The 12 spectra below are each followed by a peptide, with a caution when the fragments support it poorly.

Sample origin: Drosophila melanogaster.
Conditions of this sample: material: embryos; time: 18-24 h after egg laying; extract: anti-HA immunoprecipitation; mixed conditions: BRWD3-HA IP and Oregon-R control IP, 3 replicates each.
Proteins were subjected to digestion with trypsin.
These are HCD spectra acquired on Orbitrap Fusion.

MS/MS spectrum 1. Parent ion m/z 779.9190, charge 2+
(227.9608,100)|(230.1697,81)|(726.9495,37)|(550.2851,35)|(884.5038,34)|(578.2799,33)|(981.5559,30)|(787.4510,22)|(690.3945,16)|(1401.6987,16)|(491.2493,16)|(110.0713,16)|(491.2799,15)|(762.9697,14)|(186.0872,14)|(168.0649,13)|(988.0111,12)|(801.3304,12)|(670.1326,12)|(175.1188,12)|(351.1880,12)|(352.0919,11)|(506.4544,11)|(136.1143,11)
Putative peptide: (+229.16)-TC(+57.02)SPPPGQEK(+229.16)
Confidence: 90%
Fragment matches: 690.3945 -> y4, 787.4510 -> y5, 884.5038 -> y6, 981.5559 -> y7, 491.2799 -> y7++, 491.2493 -> b2, 578.2799 -> b3, 550.2851 -> a3, 230.1697 -> cleaved tag

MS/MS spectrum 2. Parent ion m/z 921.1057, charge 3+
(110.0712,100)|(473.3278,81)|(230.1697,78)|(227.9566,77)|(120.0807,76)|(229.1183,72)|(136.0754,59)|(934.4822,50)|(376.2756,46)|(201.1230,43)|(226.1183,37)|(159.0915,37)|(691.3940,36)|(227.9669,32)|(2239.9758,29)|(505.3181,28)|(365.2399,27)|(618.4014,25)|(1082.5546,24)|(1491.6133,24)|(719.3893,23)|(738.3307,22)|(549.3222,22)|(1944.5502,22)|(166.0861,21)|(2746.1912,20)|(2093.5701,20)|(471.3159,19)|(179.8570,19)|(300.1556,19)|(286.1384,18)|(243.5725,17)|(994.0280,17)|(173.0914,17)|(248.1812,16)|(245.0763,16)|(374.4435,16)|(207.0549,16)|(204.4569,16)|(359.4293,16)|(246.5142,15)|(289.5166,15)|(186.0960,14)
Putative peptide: no confident match

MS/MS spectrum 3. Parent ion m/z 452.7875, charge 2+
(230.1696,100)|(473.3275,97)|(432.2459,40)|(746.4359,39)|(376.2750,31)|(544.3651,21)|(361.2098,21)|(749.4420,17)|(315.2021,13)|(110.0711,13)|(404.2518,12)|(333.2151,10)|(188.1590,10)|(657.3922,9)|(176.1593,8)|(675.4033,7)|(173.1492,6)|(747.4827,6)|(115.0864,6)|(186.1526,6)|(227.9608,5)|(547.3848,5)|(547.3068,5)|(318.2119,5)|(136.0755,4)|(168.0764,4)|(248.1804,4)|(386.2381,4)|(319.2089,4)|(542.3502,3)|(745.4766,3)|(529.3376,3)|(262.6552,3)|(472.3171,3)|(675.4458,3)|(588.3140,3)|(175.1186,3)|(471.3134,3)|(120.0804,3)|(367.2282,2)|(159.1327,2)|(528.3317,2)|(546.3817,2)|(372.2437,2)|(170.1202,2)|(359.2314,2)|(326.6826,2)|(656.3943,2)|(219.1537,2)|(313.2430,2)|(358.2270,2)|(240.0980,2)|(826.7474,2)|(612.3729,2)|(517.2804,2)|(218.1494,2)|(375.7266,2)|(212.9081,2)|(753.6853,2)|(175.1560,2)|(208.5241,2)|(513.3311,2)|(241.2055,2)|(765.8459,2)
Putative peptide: no confident match

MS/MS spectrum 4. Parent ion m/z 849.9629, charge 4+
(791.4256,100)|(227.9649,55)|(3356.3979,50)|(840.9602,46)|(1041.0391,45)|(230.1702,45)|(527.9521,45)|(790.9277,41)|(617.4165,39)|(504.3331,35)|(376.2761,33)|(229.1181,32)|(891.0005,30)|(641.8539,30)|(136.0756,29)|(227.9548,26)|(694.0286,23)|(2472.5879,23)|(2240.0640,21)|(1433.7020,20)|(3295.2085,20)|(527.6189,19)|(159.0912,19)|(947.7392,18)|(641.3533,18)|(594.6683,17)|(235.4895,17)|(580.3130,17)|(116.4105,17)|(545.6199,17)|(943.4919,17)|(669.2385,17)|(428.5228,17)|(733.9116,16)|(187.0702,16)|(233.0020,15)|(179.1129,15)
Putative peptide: no peptide assigned

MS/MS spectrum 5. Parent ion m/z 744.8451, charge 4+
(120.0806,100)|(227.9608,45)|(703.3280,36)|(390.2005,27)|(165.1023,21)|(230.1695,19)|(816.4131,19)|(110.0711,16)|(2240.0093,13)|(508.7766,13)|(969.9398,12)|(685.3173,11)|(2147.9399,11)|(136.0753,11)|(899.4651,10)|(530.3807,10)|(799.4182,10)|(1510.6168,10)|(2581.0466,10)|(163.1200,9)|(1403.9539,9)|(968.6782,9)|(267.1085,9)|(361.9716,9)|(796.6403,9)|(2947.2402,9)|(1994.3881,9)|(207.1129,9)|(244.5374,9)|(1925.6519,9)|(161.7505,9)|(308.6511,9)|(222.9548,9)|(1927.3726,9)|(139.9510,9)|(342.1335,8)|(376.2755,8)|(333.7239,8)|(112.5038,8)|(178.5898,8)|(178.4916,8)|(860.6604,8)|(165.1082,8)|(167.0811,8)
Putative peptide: unassigned

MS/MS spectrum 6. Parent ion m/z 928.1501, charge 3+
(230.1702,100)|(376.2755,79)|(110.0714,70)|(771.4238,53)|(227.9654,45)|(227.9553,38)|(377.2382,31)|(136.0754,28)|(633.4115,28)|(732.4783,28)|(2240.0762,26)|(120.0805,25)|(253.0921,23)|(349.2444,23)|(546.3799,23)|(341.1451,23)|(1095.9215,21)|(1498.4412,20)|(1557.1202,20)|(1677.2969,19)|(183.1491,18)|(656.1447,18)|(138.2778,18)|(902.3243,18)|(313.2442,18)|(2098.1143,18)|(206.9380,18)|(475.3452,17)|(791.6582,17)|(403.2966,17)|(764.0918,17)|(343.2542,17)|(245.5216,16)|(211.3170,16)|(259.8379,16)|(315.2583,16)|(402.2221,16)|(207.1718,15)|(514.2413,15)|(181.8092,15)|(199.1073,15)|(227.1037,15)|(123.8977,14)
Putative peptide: (+229.16)-FPAPEPQDC(+57.02)LLHDDWVSAVK(+229.16)
Confidence: 90%
Fragment matches: 376.2755 -> y1, 475.3452 -> y2, 546.3799 -> y3, 633.4115 -> y4, 732.4783 -> y5, 377.2382 -> b1, 771.4238 -> b5, 349.2444 -> a1, 341.1451 -> int PQD, 110.0714 -> Imm-H, 120.0805 -> Imm-F, 230.1702 -> cleaved tag

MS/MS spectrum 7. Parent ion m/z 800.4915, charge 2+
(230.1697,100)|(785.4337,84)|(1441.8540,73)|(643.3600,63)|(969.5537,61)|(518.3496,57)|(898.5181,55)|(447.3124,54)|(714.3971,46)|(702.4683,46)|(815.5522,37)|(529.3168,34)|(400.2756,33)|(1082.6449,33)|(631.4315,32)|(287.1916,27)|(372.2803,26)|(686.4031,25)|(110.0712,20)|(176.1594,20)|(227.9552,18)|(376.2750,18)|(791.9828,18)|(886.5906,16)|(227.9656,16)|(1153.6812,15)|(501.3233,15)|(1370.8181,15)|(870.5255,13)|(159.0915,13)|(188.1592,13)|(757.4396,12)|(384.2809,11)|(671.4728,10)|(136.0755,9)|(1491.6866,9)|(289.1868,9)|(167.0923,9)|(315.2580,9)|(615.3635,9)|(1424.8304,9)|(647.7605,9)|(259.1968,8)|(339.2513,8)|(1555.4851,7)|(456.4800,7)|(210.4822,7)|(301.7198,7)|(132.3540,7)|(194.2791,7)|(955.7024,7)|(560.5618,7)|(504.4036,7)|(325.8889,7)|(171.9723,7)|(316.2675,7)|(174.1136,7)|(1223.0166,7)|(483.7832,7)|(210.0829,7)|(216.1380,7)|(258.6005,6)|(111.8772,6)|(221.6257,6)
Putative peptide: no peptide assigned

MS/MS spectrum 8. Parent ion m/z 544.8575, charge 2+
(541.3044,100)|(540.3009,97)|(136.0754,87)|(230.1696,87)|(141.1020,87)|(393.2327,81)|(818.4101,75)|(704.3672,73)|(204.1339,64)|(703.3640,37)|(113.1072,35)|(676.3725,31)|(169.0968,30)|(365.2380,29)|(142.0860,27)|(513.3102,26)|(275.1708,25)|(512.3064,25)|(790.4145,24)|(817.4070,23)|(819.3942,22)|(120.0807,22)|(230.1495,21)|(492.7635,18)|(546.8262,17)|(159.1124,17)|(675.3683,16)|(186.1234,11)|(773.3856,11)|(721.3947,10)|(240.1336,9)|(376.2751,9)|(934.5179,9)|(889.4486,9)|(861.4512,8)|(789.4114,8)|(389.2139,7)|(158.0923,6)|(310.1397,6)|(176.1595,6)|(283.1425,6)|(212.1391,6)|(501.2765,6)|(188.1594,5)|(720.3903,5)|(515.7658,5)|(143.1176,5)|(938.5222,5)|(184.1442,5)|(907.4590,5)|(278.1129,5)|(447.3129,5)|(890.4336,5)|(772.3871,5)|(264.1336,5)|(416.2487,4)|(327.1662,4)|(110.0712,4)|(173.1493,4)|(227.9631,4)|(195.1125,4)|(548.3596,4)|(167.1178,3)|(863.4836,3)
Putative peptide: unassigned

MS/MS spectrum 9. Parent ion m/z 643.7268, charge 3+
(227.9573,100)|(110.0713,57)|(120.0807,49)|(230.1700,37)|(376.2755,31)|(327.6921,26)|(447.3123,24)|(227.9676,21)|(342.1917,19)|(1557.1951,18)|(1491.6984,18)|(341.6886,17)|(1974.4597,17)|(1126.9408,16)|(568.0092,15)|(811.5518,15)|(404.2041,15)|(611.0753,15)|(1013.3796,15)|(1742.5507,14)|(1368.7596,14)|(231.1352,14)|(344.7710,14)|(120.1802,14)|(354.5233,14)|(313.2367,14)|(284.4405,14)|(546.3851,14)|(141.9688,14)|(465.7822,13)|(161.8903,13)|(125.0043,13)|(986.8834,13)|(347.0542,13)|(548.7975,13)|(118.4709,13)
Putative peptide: no reliable match

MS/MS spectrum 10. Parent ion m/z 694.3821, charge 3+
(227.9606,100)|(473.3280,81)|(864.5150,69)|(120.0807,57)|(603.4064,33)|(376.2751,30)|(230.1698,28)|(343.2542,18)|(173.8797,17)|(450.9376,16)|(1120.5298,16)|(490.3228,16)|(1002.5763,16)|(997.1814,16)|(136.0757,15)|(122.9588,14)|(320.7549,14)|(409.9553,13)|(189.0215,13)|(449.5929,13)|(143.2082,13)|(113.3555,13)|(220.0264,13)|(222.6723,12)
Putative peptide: (+229.16)-IFLFGGLANESDDPK(+229.16)
Confidence: 90%
Fragment matches: 376.2751 -> y1, 473.3280 -> y2, 343.2542 -> b1, 490.3228 -> b2, 603.4064 -> b3, 864.5150 -> b6, 120.0807 -> Imm-F, 230.1698 -> cleaved tag

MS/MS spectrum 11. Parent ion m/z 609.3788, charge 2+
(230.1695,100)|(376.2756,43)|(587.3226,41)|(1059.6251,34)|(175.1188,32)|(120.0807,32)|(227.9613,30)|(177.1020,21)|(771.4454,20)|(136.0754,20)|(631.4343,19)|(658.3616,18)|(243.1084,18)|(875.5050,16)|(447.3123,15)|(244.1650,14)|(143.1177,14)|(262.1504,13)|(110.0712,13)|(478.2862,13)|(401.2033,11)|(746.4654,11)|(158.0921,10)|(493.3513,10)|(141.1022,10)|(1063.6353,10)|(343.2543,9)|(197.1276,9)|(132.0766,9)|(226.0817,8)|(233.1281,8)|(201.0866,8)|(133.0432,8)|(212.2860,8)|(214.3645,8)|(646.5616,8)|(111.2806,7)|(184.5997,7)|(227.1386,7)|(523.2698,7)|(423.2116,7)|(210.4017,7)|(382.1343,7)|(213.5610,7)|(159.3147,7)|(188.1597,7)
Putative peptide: (+229.16)-LEDAIAK(+229.16)
Confidence: 90%
Fragment matches: 376.2756 -> y1, 447.3123 -> y2, 631.4343 -> y4, 746.4654 -> y5, 875.5050 -> y6, 343.2543 -> b1, 587.3226 -> b3, 658.3616 -> b4, 771.4454 -> b5, 230.1695 -> cleaved tag

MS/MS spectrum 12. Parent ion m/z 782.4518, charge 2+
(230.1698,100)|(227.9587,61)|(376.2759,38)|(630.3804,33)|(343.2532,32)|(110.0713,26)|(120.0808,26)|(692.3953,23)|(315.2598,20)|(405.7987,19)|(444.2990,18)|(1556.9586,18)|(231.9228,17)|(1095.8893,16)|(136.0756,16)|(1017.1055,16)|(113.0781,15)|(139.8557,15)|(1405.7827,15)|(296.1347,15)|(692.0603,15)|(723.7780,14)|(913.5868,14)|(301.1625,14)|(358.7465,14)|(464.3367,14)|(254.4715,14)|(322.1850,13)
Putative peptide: (+229.16)-LTWLENMAK(+229.16)
Confidence: 75%
Fragment matches: 376.2759 -> y1, 692.3953 -> y4, 343.2532 -> b1, 444.2990 -> b2, 630.3804 -> b3, 315.2598 -> a1, 230.1698 -> cleaved tag